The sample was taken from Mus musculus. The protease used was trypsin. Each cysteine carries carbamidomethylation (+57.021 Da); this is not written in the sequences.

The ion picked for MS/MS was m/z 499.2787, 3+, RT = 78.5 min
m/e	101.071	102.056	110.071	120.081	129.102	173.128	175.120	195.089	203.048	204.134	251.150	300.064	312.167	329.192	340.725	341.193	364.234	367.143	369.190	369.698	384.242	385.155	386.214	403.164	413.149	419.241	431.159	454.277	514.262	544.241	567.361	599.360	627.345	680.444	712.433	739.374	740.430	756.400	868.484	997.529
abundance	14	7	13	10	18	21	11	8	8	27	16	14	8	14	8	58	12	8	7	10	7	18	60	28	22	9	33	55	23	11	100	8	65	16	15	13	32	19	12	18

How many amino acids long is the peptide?
The peptide has 13 residues.

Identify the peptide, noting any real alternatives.
VREELIQELGPGR
Match confidence: 99%

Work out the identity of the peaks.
{"175.120": "y1", "329.192": "y3", "386.214": "y4", "756.400": "y7", "514.262": "b4", "627.345": "b5", "740.430": "b6", "868.484": "b7", "997.529": "b8", "312.167": "y3-NH3", "369.190": "y4-NH3", "739.374": "y7-NH3", "369.698": "y7-H2O++", "120.081": "b2-NH3++", "712.433": "a6", "101.071": "imm(Q)", "102.056": "imm(E)"}

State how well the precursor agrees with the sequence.
The m/z calculates to 499.2791, so the error is -0.8 ppm.

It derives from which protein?
Cytochrome P450 2S1 (Cyp2s1, Q9DBX6), residues 329 to 341.